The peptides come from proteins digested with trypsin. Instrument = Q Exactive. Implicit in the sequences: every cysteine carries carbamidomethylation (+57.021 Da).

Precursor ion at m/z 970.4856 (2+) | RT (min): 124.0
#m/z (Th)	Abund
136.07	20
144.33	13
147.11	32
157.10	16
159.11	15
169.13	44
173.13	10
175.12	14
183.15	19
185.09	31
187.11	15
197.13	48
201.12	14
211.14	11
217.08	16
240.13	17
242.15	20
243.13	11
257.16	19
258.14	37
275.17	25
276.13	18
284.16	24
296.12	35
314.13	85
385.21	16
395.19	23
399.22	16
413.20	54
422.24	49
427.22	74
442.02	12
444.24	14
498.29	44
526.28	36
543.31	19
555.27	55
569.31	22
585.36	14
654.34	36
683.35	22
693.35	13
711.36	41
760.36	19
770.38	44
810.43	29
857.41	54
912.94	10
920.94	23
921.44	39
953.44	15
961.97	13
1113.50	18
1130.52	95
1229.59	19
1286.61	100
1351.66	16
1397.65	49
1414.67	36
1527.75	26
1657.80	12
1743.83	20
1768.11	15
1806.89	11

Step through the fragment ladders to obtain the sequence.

The 2+ precursor ion, m/z 970.4856, has neutral mass 1938.957 Da.

y ladder from the C-terminus, baseline water + proton = 19.018:
y1 147.11: +128.09 = K
y2 275.17: +128.06 = Q
y3 422.24: +147.07 = F
y4 569.31: +147.07 = F
y5 683.35: +114.04 = N
y6 770.38: +87.03 = S
y7 857.41: +87.03 = S
y9 1130.52: +273.11 = a gap that may be C(+57.02) + L/I, or S + W (this step gives no order)
y10 1229.59: +99.07 = V
y11 1286.61: +57.02 = G
y12 1414.67: +128.06 = Q
y13 1527.75: +113.08 = L/I
y15 1743.83: +216.08 = a gap that may be D + T, or E + S (this step gives no order)
The gap from the last y ion to the whole peptide (MH+) is 196.13, which corresponds to a gap that may be P + V (this step gives no order)

b-ion series, N-terminus onward, starting at 1.007 (a proton):
b2 197.13: +196.12 = a gap that may be P + V (this step gives no order)
b3 284.16: +87.03 = S
b4 413.20: +129.04 = E
b5 526.28: +113.08 = L/I
b6 654.34: +128.06 = Q
b7 711.36: +57.02 = G
b8 810.43: +99.07 = V

Putting the steps together: [196.12 Da]SELQGV[273.11 Da]SSNFFQK. This is not a full sequence. L = Leu or Ile.

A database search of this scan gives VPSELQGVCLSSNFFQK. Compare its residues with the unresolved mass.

VP accounts for the 196.12 gap (calc. 196.121).
C[+57.0215]L accounts for the 273.11 gap (calc. 273.115).
Calculated mass 1938.951 Da; observed 1938.957 Da.

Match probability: 99%
Fragment matches:
- 147.11: y1
- 275.17: y2
- 422.24: y3
- 569.31: y4
- 683.35: y5
- 770.38: y6
- 857.41: y7
- 1130.52: y9
- 1229.59: y10
- 1286.61: y11
- 1414.67: y12
- 1527.75: y13
- 1743.83: y15
- 920.94: y16(2+)
- 197.13: b2
- 284.16: b3
- 413.20: b4
- 526.28: b5
- 654.34: b6
- 711.36: b7
- 810.43: b8
- 257.16: y2-H2O
- 258.14: y2-NH3
- 1113.50: y9-NH3
- 1397.65: y12-NH3
- 395.19: b4-H2O
- 693.35: b7-H2O
- 953.44: b9-NH3
- 169.13: a2
- 385.21: a4
- 498.29: a5
- 961.97: parent-NH3(2+)
- 157.10: int GV
- 173.13: int LS-CO
- 185.09: int PS
- 201.12: int LS
- 217.08: int SE
- 242.15: int LQ
- 243.13: int EL
- 276.13: int FQ
- 296.12: int PSE-H2O
- 314.13: int PSE
- 427.22: int PSEL
- 555.27: int PSELQ
- 921.44: y16(2+)+i